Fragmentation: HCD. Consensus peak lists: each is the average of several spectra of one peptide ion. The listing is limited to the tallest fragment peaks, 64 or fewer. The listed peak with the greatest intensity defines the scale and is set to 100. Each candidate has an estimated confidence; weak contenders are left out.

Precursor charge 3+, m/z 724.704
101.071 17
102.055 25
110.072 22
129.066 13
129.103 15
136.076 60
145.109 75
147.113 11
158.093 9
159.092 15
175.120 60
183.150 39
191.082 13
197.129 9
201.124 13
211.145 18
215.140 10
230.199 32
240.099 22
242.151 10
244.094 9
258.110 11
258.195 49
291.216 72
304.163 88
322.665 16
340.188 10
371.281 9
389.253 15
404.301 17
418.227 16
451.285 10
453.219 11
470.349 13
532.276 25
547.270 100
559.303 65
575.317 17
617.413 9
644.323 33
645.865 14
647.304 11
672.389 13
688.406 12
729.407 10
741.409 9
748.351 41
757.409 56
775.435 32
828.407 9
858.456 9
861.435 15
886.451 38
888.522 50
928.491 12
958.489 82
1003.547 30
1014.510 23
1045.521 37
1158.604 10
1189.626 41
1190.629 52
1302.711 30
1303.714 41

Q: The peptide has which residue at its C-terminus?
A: R = arginine.

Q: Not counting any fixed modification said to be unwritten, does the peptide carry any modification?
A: Yes - an iTRAQ 4-plex tag on the N-terminus and carbamidomethylation on C2.

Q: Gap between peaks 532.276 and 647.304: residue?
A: A gap of 115.028 fits aspartate (D), residue mass 115.027.

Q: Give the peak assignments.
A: y1 +R at 175.120, y2 +E at 304.163, y4 +LD at 532.276, y5 +D at 647.304, y6 +T at 748.351, y7 +I at 861.435, y8 +P at 958.489, y9 +S at 1045.521, y10 +L at 1158.604, b1 +[+144.1021]-I at 258.195, b2 +C[+57.0215] at 418.227, b3 +E at 547.270, b4 +P at 644.323, b5 +L at 757.409, b6 +E at 886.451, b7 +Q at 1014.510, y1-NH3 at 158.093, a1 at 230.199, a5 at 729.407, a6 at 858.456, PL-CO internal at 183.150, IT-H2O internal at 197.129, LS internal at 201.124, PL internal at 211.145, IT internal at 215.140, EQ-H2O internal at 240.099, QL internal at 242.151, EQ internal at 258.110, EPL internal at 340.188, imm. Q at 101.071, imm. E at 102.055, cleaved tag at 145.109

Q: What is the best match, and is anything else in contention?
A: [+144.1021]-IC[+57.0215]EPLEQLSPITDLDER [confident, 99%]

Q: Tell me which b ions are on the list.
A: b1, b2, b3, b4, b5, b6 and b7.

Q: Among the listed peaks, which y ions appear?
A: y1, y2, y4, y5, y6, y7, y8, y9 and y10.